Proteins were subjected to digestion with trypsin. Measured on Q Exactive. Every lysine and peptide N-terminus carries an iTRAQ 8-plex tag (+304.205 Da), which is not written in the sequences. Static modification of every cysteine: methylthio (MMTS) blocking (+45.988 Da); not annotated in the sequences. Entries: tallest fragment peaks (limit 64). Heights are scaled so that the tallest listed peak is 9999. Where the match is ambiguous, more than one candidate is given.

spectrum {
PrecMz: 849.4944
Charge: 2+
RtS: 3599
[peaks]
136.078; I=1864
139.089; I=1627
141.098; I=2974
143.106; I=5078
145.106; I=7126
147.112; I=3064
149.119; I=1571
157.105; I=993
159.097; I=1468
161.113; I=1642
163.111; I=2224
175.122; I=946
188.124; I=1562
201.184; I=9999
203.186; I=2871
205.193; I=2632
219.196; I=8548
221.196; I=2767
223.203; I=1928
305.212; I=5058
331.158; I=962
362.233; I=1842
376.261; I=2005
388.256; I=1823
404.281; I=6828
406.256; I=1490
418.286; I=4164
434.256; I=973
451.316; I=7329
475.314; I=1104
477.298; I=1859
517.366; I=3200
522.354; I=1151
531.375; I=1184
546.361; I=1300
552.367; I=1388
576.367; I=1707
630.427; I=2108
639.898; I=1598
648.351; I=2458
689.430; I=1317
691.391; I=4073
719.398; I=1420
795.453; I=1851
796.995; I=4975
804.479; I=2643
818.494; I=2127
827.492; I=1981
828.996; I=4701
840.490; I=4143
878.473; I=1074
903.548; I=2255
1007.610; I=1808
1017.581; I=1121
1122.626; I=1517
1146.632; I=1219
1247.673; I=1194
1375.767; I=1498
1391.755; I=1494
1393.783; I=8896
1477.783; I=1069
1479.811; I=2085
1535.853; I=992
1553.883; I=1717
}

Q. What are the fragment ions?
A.
  305.21 intact tag
  406.26 b1
  451.32 y1
  477.30 b2
  552.37 y2
  576.37 b3
  691.39 b4
  795.45 y4
  804.48 b5
  840.49 parent-H2O++
  903.55 b6
  1007.61 y6
  1017.58 b7
  1122.63 y7
  1146.63 b8
  1247.67 b9

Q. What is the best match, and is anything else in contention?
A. TAVDLVNETK [99%]